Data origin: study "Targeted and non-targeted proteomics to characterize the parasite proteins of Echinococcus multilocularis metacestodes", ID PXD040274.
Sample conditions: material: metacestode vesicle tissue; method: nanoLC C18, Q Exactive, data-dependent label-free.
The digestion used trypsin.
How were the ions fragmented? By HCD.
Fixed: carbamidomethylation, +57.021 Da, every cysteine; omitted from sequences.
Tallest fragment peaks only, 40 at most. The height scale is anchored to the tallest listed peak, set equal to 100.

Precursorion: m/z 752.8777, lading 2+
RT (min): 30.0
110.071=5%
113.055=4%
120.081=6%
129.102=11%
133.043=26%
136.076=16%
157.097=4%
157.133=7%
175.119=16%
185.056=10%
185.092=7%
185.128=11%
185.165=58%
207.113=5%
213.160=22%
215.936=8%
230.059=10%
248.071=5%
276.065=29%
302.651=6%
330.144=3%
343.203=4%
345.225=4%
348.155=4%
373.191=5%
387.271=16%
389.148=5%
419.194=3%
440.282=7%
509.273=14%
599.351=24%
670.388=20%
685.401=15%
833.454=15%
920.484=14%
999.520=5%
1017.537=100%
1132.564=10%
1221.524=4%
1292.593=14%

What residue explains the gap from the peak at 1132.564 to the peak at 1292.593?
Observed 160.029, residue mass 160.031, matched to cysteine (C) with carbamidomethylation.

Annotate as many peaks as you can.
175.119 (y1+), 387.271 (y3+), 599.351 (y5+), 670.388 (y6+), 833.454 (y7+), 920.484 (y8+), 1017.537 (y9+), 509.273 (y9++), 1132.564 (y10+), 1292.593 (y11+), 213.160 (b2+), 373.191 (b3+), 999.520 (y9-H2O+), 185.165 (a2+), 157.097 (int PS-CO), 185.092 (int PS), 248.071 (int CD-CO), 276.065 (int CD), 330.144 (int PSY-H2O), 348.155 (int PSY), 389.148 (int ICD), 419.194 (int PSYA), 133.043 (imm. C(cam)), 136.076 (imm. Y)

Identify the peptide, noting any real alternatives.
VICDPSYAPDLVR (confidence 99%)

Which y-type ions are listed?
y1, y3, y5, y6, y7, y8, y9, y10 and y11.

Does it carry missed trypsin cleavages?
Zero.